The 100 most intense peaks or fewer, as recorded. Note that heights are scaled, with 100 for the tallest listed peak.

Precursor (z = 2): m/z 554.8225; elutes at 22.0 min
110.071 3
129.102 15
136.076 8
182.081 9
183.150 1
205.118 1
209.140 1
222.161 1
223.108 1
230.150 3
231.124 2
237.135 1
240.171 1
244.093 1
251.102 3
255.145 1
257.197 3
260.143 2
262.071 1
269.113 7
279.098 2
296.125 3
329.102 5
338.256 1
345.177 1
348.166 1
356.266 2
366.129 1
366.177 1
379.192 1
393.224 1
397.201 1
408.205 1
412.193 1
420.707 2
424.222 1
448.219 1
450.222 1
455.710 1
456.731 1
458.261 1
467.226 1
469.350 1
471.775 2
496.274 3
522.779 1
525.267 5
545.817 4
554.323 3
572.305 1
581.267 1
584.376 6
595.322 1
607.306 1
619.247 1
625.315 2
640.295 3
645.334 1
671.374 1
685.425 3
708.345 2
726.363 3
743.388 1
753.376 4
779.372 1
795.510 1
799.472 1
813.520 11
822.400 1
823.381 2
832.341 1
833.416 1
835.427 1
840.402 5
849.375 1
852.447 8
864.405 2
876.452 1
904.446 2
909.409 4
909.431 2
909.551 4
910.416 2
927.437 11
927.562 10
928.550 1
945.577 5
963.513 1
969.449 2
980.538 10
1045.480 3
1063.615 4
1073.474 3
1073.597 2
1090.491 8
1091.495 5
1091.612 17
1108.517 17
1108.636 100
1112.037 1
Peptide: KKVLDTKNY - 0.99
Molecular formula: C50H85N13O15 | Monoisotopic mass: 1107.6288 Da | Error: +1.5 ppm | Share of listed intensity explained: 52% | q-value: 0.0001 | Protein: Cysteine-rich PDZ-binding protein (CRIPT, Q9P021) | Observed mass: 1107.630 Da | Order not shown by the fragments: none
Explained peaks: 182.08 y1, 296.13 y2, 424.22 y3, 525.27 y4, 640.30 y5, 753.38 y6, 852.45 y7, 980.54 y8, 257.20 b2, 356.27 b3, 469.35 b4, 584.38 b5, 685.43 b6, 813.52 b7, 927.56 b8, 279.10 y2-NH3, 835.43 y7-NH3, 963.51 y8-NH3, 240.17 b2-NH3, 338.26 b3-H2O, 795.51 b7-H2O, 909.55 b8-H2O, 545.82 parent-H2O++, 1108.64 parent, 345.18 int(DTK), 458.26 int(LDTK), 136.08 Imm-Y
Likely co-fragmented peptide: MKHVETNSY/2 at m/z 554.76, with 260.14 b2, 269.11 y2, 397.20 b3, 625.32 b5, 726.36 b6, 840.40 b7, 849.38 y7, 927.44 b8

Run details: Species: Homo sapiens. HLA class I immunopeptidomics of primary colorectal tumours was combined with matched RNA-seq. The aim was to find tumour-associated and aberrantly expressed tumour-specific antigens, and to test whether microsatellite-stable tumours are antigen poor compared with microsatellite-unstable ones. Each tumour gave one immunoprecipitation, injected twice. The sample: material: primary tumor tissue (colon); clinical group: colorectal adenocarcinoma; extract: HLA class I peptides (W6/32 immunoprecipitation). Data were acquired on peptides that had not been treated with a protease. Instrument: Orbitrap Ascend.